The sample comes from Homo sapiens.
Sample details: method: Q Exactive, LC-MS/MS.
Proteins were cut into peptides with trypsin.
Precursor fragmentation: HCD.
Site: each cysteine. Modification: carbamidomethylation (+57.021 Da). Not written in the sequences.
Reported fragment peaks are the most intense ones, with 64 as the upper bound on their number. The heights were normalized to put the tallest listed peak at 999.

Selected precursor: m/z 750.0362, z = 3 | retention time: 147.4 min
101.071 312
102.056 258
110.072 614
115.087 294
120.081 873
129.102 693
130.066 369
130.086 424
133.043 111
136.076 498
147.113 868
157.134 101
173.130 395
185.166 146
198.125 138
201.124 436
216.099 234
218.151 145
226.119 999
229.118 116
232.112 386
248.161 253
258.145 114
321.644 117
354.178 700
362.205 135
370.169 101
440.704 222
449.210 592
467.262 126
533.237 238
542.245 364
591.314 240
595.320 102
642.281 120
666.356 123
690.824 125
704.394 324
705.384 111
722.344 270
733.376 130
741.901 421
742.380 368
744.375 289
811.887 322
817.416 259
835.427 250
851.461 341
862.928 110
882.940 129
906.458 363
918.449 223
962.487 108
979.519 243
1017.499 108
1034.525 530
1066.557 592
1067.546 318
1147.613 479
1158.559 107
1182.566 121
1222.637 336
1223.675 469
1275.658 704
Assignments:
101.07 imm(Q)
120.08 imm(F)
129.10 y1-18
130.09 y1-17
133.04 a1
147.11 y1
258.15 y2-17
321.64 b6^2
362.21 y3
370.17 b7^2
533.24 b10-18^2
542.25 b10^2
591.31 y5
642.28 b6
704.39 y6
744.38 prec-17^3
851.46 y7
962.49 y8-17
979.52 y8
1066.56 y9
1147.61 y10-18
1182.57 b11
1222.64 y11
Suggested sequence: CPGGRNPWTGVSQFLQTSQK
Conf.: 0.99
Runners-up: none in contention
Mods: only the fixed ones; Molecular formula: C97H150N30O30S; Calculated mass: 2247.0855 Da; From protein: Ethanolamine-phosphate cytidylyltransferase (PCYT2, Q99447); Neutral mass: 2247.087 Da